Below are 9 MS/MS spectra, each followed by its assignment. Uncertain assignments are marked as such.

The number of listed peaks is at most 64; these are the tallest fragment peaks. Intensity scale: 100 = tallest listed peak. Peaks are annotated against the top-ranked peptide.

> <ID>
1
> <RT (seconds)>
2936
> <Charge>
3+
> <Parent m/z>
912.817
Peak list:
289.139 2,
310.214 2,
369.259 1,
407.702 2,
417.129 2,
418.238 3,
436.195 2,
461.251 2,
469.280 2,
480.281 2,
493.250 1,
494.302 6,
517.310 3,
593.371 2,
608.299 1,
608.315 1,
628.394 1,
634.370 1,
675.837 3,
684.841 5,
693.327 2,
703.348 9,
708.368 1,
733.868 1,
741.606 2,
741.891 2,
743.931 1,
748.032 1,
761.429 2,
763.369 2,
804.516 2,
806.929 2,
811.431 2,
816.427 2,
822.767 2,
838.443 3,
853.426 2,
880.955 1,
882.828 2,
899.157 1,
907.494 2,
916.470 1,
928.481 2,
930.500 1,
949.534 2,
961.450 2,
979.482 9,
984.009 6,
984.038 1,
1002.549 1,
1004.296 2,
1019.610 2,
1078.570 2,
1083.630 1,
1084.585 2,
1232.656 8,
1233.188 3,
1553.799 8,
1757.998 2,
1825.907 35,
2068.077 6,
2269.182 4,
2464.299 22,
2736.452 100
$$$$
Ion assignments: 436.195 y3+, 693.327 y6+, 608.299 y11++, 984.009 y18++, 2068.077 y19+, 2464.299 y23+, 1232.656 y23++, 469.280 b5+, 761.429 b15++, 1757.998 b17+, 961.450 y9-H2O+, 2736.452 precursor+
Peptide: SGKPVTVTPEEGILIHVSQASLGEC[Carbamidomethyl]K - 90%

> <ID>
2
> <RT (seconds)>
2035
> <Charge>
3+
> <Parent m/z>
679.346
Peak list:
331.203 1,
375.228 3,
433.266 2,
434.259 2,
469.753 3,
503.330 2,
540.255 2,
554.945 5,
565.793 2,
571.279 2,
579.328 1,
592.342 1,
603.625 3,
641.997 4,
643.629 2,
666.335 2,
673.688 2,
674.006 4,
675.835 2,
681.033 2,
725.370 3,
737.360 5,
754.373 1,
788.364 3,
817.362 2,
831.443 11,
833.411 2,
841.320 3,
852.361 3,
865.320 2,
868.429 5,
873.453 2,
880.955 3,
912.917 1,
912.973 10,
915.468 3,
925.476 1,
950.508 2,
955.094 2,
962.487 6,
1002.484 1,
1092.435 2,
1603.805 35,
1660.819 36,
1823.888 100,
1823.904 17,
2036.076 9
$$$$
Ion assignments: 666.335 y5+, 737.360 y6+, 675.835 y11++, 725.370 y12++, 1603.805 y14+, 1660.819 y15+, 1823.888 y16+, 833.411 y7-H2O+, 673.688 precursor-NH3+++
Peptide: LVYGPGVRVDENAYEQRA - 90%

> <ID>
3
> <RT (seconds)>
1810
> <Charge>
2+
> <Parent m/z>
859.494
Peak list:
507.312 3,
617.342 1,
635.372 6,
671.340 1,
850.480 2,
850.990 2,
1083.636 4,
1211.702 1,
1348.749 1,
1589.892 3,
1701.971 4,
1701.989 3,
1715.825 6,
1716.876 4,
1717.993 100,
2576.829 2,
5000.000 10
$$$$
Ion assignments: 1083.636 y11+, 1211.702 y12+, 1348.749 y13+, 1589.892 y16+, 507.312 b5+, 635.372 b6+, 850.990 precursor-NH3++, 1717.993 precursor+
Peptide: KAVAHQPISIAIEAGGR - 90%

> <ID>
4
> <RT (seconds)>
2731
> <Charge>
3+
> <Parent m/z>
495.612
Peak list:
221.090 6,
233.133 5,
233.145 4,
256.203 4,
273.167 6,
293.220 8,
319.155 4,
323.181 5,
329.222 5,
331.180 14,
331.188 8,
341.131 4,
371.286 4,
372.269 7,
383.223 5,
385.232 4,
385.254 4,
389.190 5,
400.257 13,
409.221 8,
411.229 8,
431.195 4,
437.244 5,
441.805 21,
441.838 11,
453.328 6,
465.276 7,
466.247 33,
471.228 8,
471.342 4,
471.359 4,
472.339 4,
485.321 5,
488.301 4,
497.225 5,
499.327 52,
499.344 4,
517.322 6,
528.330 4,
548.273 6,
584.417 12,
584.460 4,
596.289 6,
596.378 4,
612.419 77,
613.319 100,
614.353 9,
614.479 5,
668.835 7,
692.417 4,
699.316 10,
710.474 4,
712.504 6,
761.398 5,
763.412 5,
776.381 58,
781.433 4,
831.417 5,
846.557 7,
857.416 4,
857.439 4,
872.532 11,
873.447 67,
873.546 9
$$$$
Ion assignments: 409.221 y3+, 466.247 y4+, 613.319 y5+, 776.381 y6+, 873.447 y7+, 329.222 b3+, 400.257 b4+, 499.327 b5+, 612.419 b6+, 872.532 b8+, 596.289 y5-NH3+, 383.223 b4-NH3+, 584.417 a6+
Peptide: KVTAVIPYFGYAR - 99%

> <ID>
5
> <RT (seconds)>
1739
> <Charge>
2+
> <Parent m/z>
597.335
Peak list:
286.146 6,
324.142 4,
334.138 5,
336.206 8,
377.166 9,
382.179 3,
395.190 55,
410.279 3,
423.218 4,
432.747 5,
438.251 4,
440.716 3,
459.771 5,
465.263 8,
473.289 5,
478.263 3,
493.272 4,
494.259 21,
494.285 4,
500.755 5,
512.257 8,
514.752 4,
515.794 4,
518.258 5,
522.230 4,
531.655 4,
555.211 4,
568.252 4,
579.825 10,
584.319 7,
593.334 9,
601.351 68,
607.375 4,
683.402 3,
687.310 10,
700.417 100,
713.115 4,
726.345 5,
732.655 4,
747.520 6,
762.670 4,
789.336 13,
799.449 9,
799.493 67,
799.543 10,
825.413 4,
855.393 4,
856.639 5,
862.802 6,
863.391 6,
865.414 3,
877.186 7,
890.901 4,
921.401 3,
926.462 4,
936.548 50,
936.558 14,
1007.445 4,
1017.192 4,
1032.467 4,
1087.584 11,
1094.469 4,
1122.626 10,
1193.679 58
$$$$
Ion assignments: 473.289 y4+, 601.351 y6+, 700.417 y7+, 799.493 y8+, 936.548 y9+, 1122.626 y10+, 395.190 b3+, 494.259 b4+, 593.334 b5+, 584.319 y6-NH3+, 683.402 y7-NH3+, 1193.679 precursor+, 336.206 internal-HVV, 423.218 internal-WHV
Peptide: AWHVVGAGLQR - 99%

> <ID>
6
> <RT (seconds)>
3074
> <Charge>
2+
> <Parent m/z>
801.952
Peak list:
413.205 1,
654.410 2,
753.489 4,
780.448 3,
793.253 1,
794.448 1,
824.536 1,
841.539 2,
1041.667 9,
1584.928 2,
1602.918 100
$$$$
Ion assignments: 841.539 y7+, 1041.667 y9+, 654.410 y5-NH3+
Peptide: TMITDSLAVVLQRR - 60%

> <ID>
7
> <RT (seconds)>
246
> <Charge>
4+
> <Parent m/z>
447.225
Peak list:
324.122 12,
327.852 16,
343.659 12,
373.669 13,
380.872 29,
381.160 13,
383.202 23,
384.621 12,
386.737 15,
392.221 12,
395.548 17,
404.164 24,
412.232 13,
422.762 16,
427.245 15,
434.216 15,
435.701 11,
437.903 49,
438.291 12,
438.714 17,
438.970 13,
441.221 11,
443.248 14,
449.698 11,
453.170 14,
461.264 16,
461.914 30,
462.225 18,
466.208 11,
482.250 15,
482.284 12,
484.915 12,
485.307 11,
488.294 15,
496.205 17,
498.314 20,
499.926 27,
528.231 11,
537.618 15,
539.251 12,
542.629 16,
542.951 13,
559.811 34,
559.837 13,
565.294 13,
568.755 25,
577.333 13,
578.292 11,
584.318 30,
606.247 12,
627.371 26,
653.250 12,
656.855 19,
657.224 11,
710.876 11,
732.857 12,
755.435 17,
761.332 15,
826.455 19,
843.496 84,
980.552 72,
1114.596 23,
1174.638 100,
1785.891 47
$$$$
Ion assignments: 386.737 y6++, 843.496 y7+, 980.552 y8+, 1174.638 y10+, 392.221 y10+++, 437.903 y11+++, 499.926 y13+++, 542.629 y14+++, 404.164 b3+, 498.314 y4-NH3+, 627.371 y5-NH3+, 755.435 y6-NH3+, 826.455 y7-NH3+, 1785.891 precursor+, 381.160 internal-DAHG, 466.208 internal-HAQE
Peptide: C[Carbamidomethyl]KDAHGHHAQEALRR - 90%

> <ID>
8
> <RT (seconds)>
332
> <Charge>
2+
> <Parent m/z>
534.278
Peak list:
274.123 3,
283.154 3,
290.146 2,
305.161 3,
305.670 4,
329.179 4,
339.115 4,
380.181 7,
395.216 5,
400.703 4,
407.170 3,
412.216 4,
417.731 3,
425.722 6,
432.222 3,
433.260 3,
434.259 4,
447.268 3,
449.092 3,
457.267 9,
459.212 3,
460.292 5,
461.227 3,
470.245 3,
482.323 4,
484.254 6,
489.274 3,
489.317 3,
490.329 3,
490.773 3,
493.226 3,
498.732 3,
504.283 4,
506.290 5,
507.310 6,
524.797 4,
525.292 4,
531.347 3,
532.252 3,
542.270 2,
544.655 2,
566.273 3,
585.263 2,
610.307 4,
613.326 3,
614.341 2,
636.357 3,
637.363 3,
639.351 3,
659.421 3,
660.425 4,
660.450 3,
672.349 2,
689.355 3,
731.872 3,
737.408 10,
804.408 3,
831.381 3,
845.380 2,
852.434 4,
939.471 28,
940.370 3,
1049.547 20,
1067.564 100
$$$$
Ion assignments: 507.310 y4+, 636.357 y5+, 737.408 y6+, 852.434 y7+, 939.471 y8+, 470.245 y8++, 432.222 b4+, 689.355 b6+, 461.227 y8-H2O++, 1067.564 precursor+
Peptide: KSDTEKFGR - 99%

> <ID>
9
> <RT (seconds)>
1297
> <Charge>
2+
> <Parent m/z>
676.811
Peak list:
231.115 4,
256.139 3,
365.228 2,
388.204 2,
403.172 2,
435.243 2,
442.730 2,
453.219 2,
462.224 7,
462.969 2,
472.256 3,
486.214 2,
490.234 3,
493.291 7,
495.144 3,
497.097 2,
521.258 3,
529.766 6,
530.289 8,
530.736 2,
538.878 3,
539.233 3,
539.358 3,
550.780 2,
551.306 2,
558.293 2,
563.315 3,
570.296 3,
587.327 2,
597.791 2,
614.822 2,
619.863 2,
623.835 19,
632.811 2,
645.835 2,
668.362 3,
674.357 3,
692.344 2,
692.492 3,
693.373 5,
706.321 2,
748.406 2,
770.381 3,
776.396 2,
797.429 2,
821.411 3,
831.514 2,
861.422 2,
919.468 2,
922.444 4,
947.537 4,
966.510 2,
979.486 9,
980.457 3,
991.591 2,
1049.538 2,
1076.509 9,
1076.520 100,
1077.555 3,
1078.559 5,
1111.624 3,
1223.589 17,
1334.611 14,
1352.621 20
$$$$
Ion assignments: 692.344 y5+, 922.444 y7+, 490.234 y8++, 1076.509 y9+, 1223.589 y10+, 529.766 y9-H2O++, 1352.621 precursor+
Peptide: EFPGTEEEKMR - 90%

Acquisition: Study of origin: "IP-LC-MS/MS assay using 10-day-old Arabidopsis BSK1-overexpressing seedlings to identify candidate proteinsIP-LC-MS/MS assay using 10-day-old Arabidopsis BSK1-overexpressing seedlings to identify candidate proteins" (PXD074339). The biological material was derived from Arabidopsis thaliana. The sample: material: seedlings; time: 10 days; extract: anti-GFP immunoprecipitation. Digestion: trypsin. Instrument: timsTOF Pro; fragmentation: CID.